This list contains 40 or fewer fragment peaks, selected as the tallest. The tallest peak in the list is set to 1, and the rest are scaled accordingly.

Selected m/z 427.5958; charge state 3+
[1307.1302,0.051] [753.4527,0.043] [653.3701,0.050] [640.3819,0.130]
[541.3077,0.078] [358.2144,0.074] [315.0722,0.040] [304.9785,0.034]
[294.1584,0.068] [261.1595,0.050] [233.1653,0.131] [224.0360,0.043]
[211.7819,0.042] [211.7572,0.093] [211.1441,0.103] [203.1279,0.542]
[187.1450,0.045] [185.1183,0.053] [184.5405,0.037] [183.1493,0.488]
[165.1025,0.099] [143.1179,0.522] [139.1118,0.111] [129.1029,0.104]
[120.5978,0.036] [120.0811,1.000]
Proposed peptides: {"GIPIFIVGHVTK": 0.90}
Calculated mass: 1279.7652 Da
Precursor error: +0.3 ppm
Matched intensity: 69%
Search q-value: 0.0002
Protein: DNA repair protein RadA (radA, P37572)
Protein positions: 209-220
Stretches of unproven order: G1-F5, G8-K12
Peak annotations:
imm. F: 120.0811
y1-H2O: 129.1029
a2: 143.1179
internal IP-CO: 183.1493
internal IP: 211.1441
internal IF-CO: 233.1653
internal IF: 261.1595
internal VGH: 294.1584
internal PIF: 358.2144
y5: 541.3077
y6: 640.3819
y7: 753.4527

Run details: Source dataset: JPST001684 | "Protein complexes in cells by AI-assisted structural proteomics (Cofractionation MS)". Organism(s): Bacillus subtilis subsp. subtilis str. 168. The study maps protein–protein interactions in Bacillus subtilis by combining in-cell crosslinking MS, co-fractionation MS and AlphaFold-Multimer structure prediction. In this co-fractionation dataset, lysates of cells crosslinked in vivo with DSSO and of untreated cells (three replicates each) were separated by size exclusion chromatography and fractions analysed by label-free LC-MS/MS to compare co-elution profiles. Digested with trypsin. Spectra were acquired on Q Exactive.